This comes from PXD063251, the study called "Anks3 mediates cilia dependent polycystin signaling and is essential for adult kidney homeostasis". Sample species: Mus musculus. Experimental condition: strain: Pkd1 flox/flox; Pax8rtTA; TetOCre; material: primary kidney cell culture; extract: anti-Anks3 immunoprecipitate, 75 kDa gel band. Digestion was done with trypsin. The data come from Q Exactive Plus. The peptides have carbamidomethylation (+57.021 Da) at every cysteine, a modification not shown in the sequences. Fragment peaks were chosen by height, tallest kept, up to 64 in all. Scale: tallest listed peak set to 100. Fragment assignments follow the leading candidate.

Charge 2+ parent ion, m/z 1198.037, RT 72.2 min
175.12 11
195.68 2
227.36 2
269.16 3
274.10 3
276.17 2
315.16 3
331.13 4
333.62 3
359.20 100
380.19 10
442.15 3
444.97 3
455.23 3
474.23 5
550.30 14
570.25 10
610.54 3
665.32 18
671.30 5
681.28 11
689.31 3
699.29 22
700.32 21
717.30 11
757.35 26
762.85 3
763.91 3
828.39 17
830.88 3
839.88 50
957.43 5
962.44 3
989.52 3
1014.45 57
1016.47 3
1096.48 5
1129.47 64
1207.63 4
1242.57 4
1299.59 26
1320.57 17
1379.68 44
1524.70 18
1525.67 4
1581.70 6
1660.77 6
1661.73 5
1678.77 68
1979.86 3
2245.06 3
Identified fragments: 175.12 (y1 +R), 359.20 (y3 +PS), 474.23 (y4 +D), 700.32 (y6 +PE), 757.35 (y7 +G), 828.39 (y8 +A), 957.43 (y9 +E), 1014.45 (y10 +G), 1129.47 (y11 +N(+0.98)), 1242.57 (y12 +L), 1299.59 (y13 +G), 1524.70 (y15 +PQ), 762.85 (y15^2), 1581.70 (y16 +G), 1678.77 (y17 +P), 839.88 (y17^2), 1979.86 (y20 +GDE), 315.16 (b4), 717.30 (b8), 1096.48 (b12), 1660.77 (y17-H2O), 1661.73 (y17-NH3), 830.88 (y17-H2O^2), 455.23 (b6-H2O), 570.25 (b7-H2O), 699.29 (b8-H2O), 689.31 (a8), 274.10 (internal TGD), 331.13 (internal GTGD), 380.19 (internal PGPQ), 550.30 (internal PGPQGL)
Top hit: SGIGTGDEPGPQGLN(+0.98)GEAGPEDPSR, 99%
Mods: deamidation on N15
Monoisotopic mass: 2394.0571 Da
Share of listed intensity explained: 81%
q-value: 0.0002
Source protein: Protein phosphatase 1G (Ppm1g, Q61074)
Protein positions: 173-197
Protein's organism: Mus musculus
Neutral mass: 2394.059 Da
Residues whose order the peaks leave open: S1-G4, G6-E8, P11-Q12, P20-E21, P23-S24